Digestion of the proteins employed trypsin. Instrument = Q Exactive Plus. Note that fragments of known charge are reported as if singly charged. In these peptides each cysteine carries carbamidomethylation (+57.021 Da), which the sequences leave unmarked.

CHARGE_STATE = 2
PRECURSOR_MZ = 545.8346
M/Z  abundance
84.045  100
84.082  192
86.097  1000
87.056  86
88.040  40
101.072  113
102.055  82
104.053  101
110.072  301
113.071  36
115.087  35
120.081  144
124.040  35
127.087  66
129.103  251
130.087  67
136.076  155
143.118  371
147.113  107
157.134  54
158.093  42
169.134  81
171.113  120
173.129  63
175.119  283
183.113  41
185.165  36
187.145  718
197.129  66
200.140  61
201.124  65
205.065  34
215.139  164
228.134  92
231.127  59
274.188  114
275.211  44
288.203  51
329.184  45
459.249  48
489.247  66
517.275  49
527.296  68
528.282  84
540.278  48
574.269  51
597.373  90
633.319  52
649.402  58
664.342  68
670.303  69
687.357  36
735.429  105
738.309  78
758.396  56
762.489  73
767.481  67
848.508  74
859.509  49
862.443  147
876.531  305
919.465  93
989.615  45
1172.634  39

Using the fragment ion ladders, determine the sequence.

The precursor appears at m/z 545.8346 with charge 2+; its neutral mass is 1089.655 Da.

y ladder as read from the C-terminus, with water plus a proton (19.018) as the base:
y1 147.113: +128.095 = K
y2 275.211: +128.098 = K
y? 649.402: +374.191 = a gap of unknown composition
y? 762.489: +113.087 = L/I
y? 876.531: +114.042 = N
y? 989.615: +113.084 = L/I
Subtracting the last y ion from MH+: 101.05 = T

b series (read from the N-terminus; start 1.007, a proton):
b2 215.139: +214.132 = perhaps L/I + T (order unknown)
b3 329.184: +114.045 = N

Partial sequence: TLNL(374.191 Da)KK. Read L as L or I.

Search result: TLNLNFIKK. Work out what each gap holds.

Gap 374.191 -> NFI (374.195)
Peptide mass: 1089.655 Da (calculated).

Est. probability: 0.99
Ions assigned: Imm-K-NH3 at 84.08 | Imm-L/I at 86.10 | Imm-N at 87.06 | Imm-F at 120.08 | y1-H2O at 129.10 | y1-NH3 at 130.09 | y1 at 147.11 | a2 at 187.15 | b2-H2O at 197.13 | b2 at 215.14 | y2 at 275.21 | b3 at 329.18 | int NLNF at 489.25 | y5 at 649.40 | y6 at 762.49 | y7-NH3 at 859.51 | y7 at 876.53 | y8 at 989.62